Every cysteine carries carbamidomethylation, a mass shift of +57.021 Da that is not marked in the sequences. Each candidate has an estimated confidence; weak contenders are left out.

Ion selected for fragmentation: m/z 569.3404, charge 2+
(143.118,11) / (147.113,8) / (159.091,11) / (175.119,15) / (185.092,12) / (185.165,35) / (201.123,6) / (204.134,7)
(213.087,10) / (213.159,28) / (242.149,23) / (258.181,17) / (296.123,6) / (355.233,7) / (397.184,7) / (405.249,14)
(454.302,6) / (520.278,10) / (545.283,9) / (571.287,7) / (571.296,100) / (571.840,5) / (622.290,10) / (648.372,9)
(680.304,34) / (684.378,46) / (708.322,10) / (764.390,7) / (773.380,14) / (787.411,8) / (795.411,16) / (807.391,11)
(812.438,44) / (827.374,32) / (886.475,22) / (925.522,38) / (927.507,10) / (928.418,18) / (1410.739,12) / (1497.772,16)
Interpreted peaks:
  175.119 y1 +R
  571.296 y6
  684.378 y7 +L
  812.438 y8 +Q
  925.522 y9 +I
  213.159 b2 +VI
  454.302 b4 +IQ
  795.411 y8-NH3
  185.165 a2
  242.149 internal IQ
  355.233 internal IIQ
  397.184 internal PANGG
Suggested sequence: VIIQLPANGGR
Confidence: 99%
Elemental formula: C50H88N16O14
Monoisotopic mass: 1136.6666 Da
Intensity explained: 51%
Bonds covered: 5 of 10
From protein: Thrombospondin type-1 domain-containing protein 7A (THSD7A, Q9UPZ6)
Position in protein: 802-812
Precursor neutral mass: 1136.666 Da
Order not shown by the fragments: V1-I2, P6-G10

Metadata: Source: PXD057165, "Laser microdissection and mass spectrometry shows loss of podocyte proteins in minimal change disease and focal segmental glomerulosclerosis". Biological source: Homo sapiens. Conditions of this sample: material: kidney glomeruli (laser-microdissected, FFPE biopsy); clinical group: membranous nephropathy. The digesting enzyme was trypsin. Instrument used: Q Exactive.